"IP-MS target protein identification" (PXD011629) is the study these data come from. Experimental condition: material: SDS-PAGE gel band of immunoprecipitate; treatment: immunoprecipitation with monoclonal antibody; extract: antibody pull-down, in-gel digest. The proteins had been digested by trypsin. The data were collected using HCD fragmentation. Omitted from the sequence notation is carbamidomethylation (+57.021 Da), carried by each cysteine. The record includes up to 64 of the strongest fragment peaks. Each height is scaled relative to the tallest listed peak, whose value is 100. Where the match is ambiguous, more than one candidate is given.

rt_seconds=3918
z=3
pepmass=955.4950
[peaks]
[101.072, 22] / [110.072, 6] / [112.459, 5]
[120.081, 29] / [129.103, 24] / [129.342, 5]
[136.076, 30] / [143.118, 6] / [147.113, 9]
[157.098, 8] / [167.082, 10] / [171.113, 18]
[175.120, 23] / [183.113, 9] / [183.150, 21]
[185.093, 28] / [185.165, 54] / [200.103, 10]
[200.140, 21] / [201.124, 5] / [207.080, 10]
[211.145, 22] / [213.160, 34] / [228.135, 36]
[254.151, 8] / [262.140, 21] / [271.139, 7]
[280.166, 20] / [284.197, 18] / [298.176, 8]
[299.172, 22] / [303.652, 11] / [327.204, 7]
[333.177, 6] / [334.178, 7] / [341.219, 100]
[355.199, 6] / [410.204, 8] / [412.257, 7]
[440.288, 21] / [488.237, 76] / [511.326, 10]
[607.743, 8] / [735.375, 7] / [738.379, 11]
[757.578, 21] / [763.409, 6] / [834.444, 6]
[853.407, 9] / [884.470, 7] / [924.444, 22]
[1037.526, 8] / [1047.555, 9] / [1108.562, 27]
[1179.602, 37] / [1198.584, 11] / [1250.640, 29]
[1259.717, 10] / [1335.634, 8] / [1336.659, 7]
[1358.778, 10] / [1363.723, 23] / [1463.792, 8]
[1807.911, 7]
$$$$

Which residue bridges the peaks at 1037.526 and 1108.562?
That is a gap of 71.036, so it matches alanine (A) (residue mass 71.037).

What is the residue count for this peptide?
Number of residues: 27.

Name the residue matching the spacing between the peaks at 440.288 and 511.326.
The spacing comes out at 71.038. That corresponds to alanine (A), residue mass 71.037.

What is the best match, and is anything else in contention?
IVQVAQAM[Oxidation]SLTEDVLAAALADHLPEDK
Estimated confidence: 99%

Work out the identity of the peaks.
101.072: imm(Q); 110.072: imm(H); 129.103: y1-H2O; 143.118: internal VA-CO; 147.113: y1; 171.113: internal VA; 183.113: internal SL-H2O; 183.150: internal LP-CO; 185.165: a2; 200.103: internal AQ; 200.140: internal VQ-CO; 201.124: internal SL; 211.145: internal LP; 213.160: b2; 228.135: internal VQ; 262.140: y2; 271.139: internal AQA; 284.197: internal VLA; 299.172: internal QVA; 327.204: internal VQV; 341.219: b3; 440.288: b4; 488.237: y4; 511.326: b5; 738.379: y6; 853.407: y7; 924.444: y8; 1037.526: y9; 1108.562: y10; 1179.602: y11; 1250.640: y12; 1363.723: y13; 1807.911: y17

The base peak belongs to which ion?
At m/z 341.219 the ion is b3, which denotes the first 3 residues (IVQ), charge 1+.

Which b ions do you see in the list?
b2, b3, b4 and b5.